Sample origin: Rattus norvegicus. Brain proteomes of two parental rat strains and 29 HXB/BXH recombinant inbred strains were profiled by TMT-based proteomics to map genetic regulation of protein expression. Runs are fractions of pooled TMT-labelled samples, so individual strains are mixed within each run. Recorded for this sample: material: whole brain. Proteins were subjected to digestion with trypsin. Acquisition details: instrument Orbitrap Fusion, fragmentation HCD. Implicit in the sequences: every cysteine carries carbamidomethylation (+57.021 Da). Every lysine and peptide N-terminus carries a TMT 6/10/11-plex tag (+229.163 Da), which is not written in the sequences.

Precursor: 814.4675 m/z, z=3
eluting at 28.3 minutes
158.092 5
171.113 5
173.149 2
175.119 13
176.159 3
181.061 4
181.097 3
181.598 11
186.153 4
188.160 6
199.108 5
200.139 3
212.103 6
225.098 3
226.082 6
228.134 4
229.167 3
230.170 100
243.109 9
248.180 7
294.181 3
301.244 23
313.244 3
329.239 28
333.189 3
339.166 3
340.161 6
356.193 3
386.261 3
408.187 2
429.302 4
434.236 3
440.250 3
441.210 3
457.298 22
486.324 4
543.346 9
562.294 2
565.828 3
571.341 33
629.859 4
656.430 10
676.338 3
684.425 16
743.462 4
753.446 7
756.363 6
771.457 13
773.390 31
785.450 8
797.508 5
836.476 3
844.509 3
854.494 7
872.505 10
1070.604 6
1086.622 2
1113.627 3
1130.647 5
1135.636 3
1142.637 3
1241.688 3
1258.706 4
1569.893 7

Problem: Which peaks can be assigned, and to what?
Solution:
- y1, 175.119
- y3, 333.189
- y4, 434.236
- y5, 562.294
- y6, 676.338
- y7, 773.390
- y8, 1130.647
- y8^2+, 565.828
- y9, 1258.706
- y9^2+, 629.859
- y12, 1569.893
- y12^2+, 785.450
- b1, 329.239
- b2, 457.298
- b3, 571.341
- b4, 684.425
- b5, 771.457
- b6, 872.505
- b8, 1070.604
- y1-NH3, 158.092
- y7-NH3, 756.363
- y8-NH3, 1113.627
- y9-NH3, 1241.688
- b5-H2O, 753.446
- b6-H2O, 854.494
- a1, 301.244
- a2, 429.302
- a3, 543.346
- a4, 656.430
- a5, 743.462
- a6, 844.509
- int TP-CO, 171.113
- int TP-H2O, 181.097
- int TP, 199.108
- int NL-CO, 200.139
- int PN, 212.103
- int NL, 228.134
- int QN, 243.109
- int PNQ, 340.161
- int QNL, 356.193
- int PTLQ, 440.250
- int PNQT, 441.210
- int QK, 486.324
- int PTLQK, 797.508
- whole tag, 230.170

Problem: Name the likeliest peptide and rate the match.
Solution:
* VQNLSTPTLQKPNQTSAR [near certain, 99%]